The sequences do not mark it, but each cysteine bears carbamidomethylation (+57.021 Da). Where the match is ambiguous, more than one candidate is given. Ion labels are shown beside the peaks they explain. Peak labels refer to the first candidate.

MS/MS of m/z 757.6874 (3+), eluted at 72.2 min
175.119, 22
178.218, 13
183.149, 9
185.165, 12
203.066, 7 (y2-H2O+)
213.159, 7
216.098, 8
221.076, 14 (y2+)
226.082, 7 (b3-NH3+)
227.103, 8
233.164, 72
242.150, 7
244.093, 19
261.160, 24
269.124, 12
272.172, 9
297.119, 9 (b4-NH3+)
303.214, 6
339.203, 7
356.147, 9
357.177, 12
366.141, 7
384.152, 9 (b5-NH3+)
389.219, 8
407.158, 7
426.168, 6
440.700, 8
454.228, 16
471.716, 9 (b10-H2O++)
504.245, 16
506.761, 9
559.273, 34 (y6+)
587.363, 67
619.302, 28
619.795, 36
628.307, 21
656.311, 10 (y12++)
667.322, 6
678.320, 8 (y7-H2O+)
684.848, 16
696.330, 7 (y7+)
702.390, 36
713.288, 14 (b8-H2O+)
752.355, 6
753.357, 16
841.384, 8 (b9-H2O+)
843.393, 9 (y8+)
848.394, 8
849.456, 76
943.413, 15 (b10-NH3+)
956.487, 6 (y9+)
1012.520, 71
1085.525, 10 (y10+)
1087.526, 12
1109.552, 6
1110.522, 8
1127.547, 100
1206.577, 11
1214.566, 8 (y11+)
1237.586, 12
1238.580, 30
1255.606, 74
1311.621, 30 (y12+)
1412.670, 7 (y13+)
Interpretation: QGGASQSDKTPEELFHPLGADS
P(correct): 0.90
Next best: none close
Modified residues: none
Chemical formula: C96H147N27O37
Monoisotopic mass: 2270.0451 Da
Share of listed intensity explained: 18%
Bond coverage: 9 of 21
From protein: Solute carrier family 2, facilitated glucose transporter member 1 (SLC2A1, P11166)
Termini: one end was not made by the enzyme
Stretches of unproven order: Q1-K9, P17-A20, D21-S22

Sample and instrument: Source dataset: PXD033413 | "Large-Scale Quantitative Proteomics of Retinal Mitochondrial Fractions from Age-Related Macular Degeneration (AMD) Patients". The biological source of the sample is Homo sapiens. Sample conditions: material: retinal pigment epithelium, organelle-enriched fraction; clinical group: no AMD (Minnesota Grading System stage 1). The proteins had been digested by trypsin. Tandem mass spectra were obtained on Orbitrap Fusion Lumos.